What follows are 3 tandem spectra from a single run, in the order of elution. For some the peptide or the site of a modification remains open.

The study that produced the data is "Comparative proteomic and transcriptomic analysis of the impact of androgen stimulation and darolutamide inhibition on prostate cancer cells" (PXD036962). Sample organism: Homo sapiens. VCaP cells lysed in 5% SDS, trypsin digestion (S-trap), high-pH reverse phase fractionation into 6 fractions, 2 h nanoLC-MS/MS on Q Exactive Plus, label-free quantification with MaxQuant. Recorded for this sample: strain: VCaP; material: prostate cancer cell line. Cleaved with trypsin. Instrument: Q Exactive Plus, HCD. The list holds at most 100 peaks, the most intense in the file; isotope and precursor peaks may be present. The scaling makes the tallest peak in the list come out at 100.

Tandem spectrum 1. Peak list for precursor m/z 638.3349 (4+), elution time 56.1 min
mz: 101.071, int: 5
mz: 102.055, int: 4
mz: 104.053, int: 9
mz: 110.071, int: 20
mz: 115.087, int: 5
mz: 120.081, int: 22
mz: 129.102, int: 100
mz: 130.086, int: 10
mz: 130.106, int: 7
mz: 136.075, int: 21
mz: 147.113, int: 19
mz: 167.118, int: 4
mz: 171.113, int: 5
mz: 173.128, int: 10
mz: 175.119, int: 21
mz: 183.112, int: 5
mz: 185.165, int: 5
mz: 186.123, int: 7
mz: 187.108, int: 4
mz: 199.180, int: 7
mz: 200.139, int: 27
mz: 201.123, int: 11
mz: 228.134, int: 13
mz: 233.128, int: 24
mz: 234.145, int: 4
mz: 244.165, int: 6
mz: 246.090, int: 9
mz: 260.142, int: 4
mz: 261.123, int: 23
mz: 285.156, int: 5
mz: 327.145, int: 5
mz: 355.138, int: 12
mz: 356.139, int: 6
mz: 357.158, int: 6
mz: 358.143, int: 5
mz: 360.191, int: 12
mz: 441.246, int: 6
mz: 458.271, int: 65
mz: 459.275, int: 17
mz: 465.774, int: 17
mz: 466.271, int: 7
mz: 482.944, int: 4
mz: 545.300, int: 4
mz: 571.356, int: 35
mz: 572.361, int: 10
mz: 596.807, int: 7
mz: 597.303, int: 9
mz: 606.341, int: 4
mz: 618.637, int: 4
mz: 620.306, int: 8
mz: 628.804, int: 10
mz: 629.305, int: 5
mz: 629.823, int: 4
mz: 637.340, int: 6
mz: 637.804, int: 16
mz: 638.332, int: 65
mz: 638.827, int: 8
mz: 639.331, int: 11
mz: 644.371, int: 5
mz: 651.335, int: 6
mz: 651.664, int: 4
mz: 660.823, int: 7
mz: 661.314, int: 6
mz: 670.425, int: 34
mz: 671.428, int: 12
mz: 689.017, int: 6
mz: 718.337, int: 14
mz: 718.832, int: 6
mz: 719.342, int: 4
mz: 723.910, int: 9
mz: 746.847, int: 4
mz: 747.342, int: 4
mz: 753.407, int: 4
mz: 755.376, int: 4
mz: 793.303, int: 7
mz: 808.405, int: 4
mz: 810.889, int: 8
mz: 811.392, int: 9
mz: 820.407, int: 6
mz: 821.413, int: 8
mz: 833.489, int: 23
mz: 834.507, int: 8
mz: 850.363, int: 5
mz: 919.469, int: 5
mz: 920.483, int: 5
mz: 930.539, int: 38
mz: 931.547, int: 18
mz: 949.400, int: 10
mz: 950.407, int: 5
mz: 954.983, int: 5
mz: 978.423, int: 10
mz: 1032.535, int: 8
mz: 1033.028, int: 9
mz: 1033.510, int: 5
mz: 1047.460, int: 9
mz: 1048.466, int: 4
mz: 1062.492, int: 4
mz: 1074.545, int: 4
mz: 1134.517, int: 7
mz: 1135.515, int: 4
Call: KMNLGVGAYRDDN(+0.98)GKPYVLPSVR
Assignment confidence: 0.90
Modifications: deamidation on N13
Calculated mass: 2549.3060 Da
Source protein: Aspartate aminotransferase, mitochondrial (GOT2, P00505)
Residues whose order the peaks leave open: K1-M2, N3-L4, G5-D12, P20-V22
Annotation: 104.053 Imm-M, 136.075 Imm-Y, 175.119 y1, 228.134 int VGA, 260.142 b2, 285.156 int NLG, 357.158 b3-NH3, 360.191 int PYV, 441.246 y4-NH3, 458.271 y4, 459.275 y4 isotope, 465.774 y8^2+, 571.356 y5, 572.361 y5 isotope, 638.332 prec^4+, 660.823 b12^2+, 670.425 y6, 671.428 y6 isotope, 718.337 b13^2+, 746.847 b14^2+, 747.342 b14^2+ isotope, 753.407 b8-H2O, 810.889 b15^2+, 811.392 b15^2+ isotope, 833.489 y7, 930.539 y8, 931.547 y8 isotope, 1032.535 y19^2+, 1033.028 y19^2+ isotope

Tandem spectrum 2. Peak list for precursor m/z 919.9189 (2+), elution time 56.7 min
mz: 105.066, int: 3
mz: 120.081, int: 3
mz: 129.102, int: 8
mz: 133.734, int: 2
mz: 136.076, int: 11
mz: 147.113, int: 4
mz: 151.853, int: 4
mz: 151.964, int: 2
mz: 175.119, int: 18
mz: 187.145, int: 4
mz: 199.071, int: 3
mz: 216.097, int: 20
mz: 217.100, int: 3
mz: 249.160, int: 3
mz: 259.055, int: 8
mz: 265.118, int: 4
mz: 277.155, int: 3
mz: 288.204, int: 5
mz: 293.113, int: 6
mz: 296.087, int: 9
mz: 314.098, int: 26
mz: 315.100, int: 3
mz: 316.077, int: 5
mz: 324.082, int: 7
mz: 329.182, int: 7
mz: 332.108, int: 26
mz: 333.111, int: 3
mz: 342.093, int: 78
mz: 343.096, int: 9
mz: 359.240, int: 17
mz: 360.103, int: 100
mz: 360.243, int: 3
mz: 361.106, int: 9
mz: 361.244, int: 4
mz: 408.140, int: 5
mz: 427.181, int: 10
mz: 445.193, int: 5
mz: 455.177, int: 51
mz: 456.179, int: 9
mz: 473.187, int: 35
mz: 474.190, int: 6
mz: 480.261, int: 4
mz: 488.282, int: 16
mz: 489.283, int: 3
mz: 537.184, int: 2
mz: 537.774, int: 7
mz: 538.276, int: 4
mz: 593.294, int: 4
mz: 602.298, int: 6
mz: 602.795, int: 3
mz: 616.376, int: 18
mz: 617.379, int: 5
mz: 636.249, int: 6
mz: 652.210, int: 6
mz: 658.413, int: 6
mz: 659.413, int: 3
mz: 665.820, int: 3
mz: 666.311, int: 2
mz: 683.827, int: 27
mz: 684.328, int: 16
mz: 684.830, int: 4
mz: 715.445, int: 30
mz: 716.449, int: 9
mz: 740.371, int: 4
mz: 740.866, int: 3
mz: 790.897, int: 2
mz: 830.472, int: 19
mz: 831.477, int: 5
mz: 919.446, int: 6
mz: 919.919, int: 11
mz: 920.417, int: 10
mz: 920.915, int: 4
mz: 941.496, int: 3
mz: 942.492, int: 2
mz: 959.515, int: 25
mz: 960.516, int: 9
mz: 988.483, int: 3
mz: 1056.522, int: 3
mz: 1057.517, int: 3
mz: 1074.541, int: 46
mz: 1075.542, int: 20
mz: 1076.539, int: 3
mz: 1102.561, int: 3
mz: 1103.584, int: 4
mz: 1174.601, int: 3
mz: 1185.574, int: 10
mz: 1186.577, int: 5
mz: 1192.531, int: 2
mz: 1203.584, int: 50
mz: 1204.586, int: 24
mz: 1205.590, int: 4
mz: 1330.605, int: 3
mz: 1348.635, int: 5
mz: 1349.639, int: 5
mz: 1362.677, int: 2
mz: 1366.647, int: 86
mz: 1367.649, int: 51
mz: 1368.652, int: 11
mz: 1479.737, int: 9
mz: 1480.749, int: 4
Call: (+27.99)-DDTIYEDEDVKEAIR
Assignment confidence: 0.90
Modifications: formylation on the N-terminus
Calculated mass: 1837.8218 Da
Source protein: Cytochrome b-c1 complex subunit 7 (UQCRB, P14927)
Residues whose order the peaks leave open: D1-D2
Annotation: 136.076 Imm-Y, 175.119 y1, 249.160 int IY-CO, 259.055 b2, 265.118 int YE-CO, 277.155 int IY, 288.204 y2, 293.113 int YE, 329.182 int KEA, 332.108 a3, 333.111 a3 isotope, 342.093 b3-H2O, 343.096 b3-H2O isotope, 359.240 y3, 360.103 b3, 360.243 y3 isotope, 361.106 b3 isotope, 408.140 int YED, 445.193 a4, 455.177 b4-H2O, 456.179 b4-H2O isotope, 473.187 b4, 474.190 b4 isotope, 480.261 y8^2+, 488.282 y4, 489.283 y4 isotope, 537.184 int YEDE, 537.774 y9^2+, 538.276 y9^2+ isotope, 593.294 y10-H2O^2+, 602.298 y10^2+, 602.795 y10^2+ isotope, 616.376 y5, 617.379 y5 isotope, 636.249 b5, 683.827 y11^2+, 684.328 y11^2+ isotope, 684.830 y11^2+ 2nd isotope, 715.445 y6, 716.449 y6 isotope, 740.371 y12^2+, 740.866 y12^2+ isotope, 790.897 y13^2+, 830.472 y7, 831.477 y7 isotope, 919.919 prec^2+, 920.417 prec^2+ isotope, 920.915 prec^2+ 2nd isotope, 941.496 y8-H2O, 942.492 y8-H2O isotope, 959.515 y8, 960.516 y8 isotope, 1056.522 y9-H2O, 1057.517 y9-NH3, 1074.541 y9, 1075.542 y9 isotope, 1076.539 y9 2nd isotope, 1185.574 y10-H2O, 1186.577 y10-H2O isotope, 1203.584 y10, 1204.586 y10 isotope, 1205.590 y10 2nd isotope, 1348.635 y11-H2O, 1349.639 y11-H2O isotope, 1366.647 y11, 1367.649 y11 isotope, 1368.652 y11 2nd isotope, 1479.737 y12, 1480.749 y12 isotope

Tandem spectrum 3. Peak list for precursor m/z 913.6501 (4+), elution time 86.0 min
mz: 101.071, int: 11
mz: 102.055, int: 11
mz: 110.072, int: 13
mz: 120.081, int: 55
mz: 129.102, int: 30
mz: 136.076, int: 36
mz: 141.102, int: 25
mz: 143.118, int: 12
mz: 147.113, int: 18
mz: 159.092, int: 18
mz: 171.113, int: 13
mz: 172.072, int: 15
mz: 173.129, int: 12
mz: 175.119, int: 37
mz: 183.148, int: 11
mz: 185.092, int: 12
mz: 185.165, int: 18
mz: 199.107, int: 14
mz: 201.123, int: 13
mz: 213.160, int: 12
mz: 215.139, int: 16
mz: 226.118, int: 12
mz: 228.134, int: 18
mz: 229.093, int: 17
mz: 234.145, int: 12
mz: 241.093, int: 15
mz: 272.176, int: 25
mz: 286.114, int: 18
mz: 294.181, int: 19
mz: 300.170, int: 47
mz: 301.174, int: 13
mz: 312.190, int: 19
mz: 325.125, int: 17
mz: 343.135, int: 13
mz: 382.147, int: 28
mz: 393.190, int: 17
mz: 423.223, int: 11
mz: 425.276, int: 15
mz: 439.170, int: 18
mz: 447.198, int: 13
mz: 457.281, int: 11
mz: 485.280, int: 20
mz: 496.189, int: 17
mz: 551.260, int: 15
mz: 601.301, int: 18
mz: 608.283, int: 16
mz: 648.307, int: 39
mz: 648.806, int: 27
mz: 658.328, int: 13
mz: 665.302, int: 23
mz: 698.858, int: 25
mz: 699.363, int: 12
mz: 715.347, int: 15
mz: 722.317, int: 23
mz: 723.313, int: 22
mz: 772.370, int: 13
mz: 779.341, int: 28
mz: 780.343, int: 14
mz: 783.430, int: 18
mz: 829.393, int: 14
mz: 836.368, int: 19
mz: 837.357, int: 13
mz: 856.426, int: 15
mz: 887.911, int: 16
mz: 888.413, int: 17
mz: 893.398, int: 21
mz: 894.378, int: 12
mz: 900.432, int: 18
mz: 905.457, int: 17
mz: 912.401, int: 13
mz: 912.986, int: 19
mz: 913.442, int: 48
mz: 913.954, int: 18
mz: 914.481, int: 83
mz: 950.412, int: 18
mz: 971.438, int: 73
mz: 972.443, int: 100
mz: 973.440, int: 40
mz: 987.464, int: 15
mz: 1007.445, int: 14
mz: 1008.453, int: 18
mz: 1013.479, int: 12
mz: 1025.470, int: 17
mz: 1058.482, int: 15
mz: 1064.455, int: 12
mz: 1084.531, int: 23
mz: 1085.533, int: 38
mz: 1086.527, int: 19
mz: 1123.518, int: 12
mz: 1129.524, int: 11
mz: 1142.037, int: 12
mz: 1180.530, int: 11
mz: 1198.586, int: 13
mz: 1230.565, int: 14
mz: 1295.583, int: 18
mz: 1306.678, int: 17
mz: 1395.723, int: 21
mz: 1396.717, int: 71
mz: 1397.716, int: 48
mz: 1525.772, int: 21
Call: NGGQETIEM(+15.99)VKGGHQTSESC(+57.02)RGAGHHHTLDSC(+57.02)R picked at isotope +2
Assignment confidence: 0.15
Other possibilities: NGGQETIEM(+15.99)VKGGHQ(+0.98)TSESC(+57.02)RGAGHHHTLDSC(+57.02)R picked at isotope +1 - 0.10; NGGQ(+0.98)ETIEM(+15.99)VKGGHQTSESC(+57.02)RGAGHHHTLDSC(+57.02)R picked at isotope +1 - 0.10; another sequence or form - 0.65
Deamidation and a 13C precursor both add about 1 Da.
Annotation, assuming the first: 101.071 Imm-Q, 102.055 Imm-E, 110.072 Imm-H, 172.072 b2, 175.119 y1, 229.093 b3, 665.302 y12-H2O^2+, 912.401 b9-CH4SO, 950.412 b18^2+, 1007.445 y8-H2O, 1008.453 y8-H2O isotope, 1025.470 y8, 1180.530 b22^2+